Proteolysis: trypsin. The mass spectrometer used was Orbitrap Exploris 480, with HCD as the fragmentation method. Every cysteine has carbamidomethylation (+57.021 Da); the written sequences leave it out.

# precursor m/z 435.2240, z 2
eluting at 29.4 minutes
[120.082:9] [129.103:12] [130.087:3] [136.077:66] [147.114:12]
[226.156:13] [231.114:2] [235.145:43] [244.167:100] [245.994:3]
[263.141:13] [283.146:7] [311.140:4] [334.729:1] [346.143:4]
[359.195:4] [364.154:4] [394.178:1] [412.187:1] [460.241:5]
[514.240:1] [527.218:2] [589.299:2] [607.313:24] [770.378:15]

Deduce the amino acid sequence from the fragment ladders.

From precursor m/z 435.2240 and charge 2+, the neutral mass comes to 868.433 Da.

y series, read from the C-terminus, beginning at water plus a proton (19.018):
y1 147.114: +128.096 = K
y2 244.167: +97.053 = P
y3 359.195: +115.028 = D
y4 460.241: +101.046 = T
y5 607.313: +147.072 = F
y6 770.378: +163.065 = Y
Remainder from the last y ion to MH+: 99.06 = V

The peptide assignment is VYFTDPK, for which the calculated mass is 868.433 Da.

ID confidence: confident, 99%
Annotation: y1 (147.114), y2 (244.167), y3 (359.195), y4 (460.241), y5 (607.313), y6 (770.378), b2 (263.141), y1-H2O (129.103), y1-NH3 (130.087), y2-H2O (226.156), y5-H2O (589.299), a2 (235.145), int. YF-CO (283.146), int. YF (311.140), int. FTD-H2O (346.143), int. FTD (364.154), int. YFT-H2O (394.178), int. YFT (412.187), int. YFTD (527.218), imm(F) (120.082), imm(Y) (136.077)